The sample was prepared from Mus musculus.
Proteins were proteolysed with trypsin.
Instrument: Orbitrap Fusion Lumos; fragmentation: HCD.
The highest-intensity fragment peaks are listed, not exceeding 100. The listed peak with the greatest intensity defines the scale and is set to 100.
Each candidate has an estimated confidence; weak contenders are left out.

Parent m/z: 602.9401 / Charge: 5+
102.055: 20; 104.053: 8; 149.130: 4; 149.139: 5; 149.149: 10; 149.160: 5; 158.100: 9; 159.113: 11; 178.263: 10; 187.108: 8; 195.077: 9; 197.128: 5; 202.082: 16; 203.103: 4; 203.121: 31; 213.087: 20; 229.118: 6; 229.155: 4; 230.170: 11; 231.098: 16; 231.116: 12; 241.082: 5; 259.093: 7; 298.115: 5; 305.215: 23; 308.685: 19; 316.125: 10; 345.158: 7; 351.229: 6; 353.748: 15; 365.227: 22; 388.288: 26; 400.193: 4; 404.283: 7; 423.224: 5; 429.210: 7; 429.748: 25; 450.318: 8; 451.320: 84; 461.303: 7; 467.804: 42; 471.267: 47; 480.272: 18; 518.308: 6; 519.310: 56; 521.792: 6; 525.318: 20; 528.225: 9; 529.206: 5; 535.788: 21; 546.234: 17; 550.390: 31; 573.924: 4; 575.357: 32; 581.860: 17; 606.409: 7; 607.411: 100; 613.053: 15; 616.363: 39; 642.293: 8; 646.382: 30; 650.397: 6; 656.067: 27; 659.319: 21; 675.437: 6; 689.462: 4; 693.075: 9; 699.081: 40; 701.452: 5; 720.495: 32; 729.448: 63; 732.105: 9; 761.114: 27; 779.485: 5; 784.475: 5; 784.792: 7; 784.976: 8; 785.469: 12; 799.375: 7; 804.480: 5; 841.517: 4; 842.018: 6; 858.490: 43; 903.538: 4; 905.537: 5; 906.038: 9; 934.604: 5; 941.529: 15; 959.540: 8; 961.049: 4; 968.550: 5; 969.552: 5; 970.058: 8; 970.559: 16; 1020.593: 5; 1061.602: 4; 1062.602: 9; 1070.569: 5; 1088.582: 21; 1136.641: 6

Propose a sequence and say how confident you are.
MVNSNLASVEELK(tmtpro)EIDVEVRK(tmtpro)
Assignment confidence: high, 99%

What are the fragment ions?
102.055 [imm. E]; 104.053 [imm. M]; 159.113 [int(SV-CO)]; 187.108 [int(SV)]; 202.082 [int(NS)]; 203.121 [a2]; 229.118 [int(VE)]; 231.098 [int(EE-CO)]; 231.116 [b2]; 241.082 [int(EE-H2O)]; 259.093 [int(EE)]; 298.115 [int(NSN-H2O)]; 305.215 [intact tag]; 316.125 [int(NSN)]; 345.158 [b3]; 353.748 [y3²⁺]; 429.210 [int(NSNL)]; 451.320 [y1]; 467.804 [y5²⁺]; 525.318 [y6²⁺]; 528.225 [b5-H2O]; 529.206 [b5-NH3]; 546.234 [b5]; 575.357 [y9³⁺]; 581.860 [y7²⁺]; 613.053 [y10³⁺]; 642.293 [b6-NH3]; 646.382 [y8²⁺]; 656.067 [y11³⁺]; 659.319 [b6]; 675.437 [int(ELK(tmtpro))]; 689.462 [y3-NH3]; 699.081 [y12³⁺]; 732.105 [y13³⁺]; 761.114 [y14³⁺]; 784.792 [y15³⁺]; 799.375 [b8-H2O]; 804.480 [int(EELK(tmtpro))]; 934.604 [y5]; 1088.582 [b17²⁺]

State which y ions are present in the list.
y1, y3, y5, y6, y7, y8, y9, y10, y11, y12, y13, y14 and y15.

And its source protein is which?
Pyruvate dehydrogenase E1 component subunit alpha, somatic form, mitochondrial (Pdha1, P35486), residues 324 to 344.

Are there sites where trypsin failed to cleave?
Yes, 2; the enzyme did not cut after K13 and R20.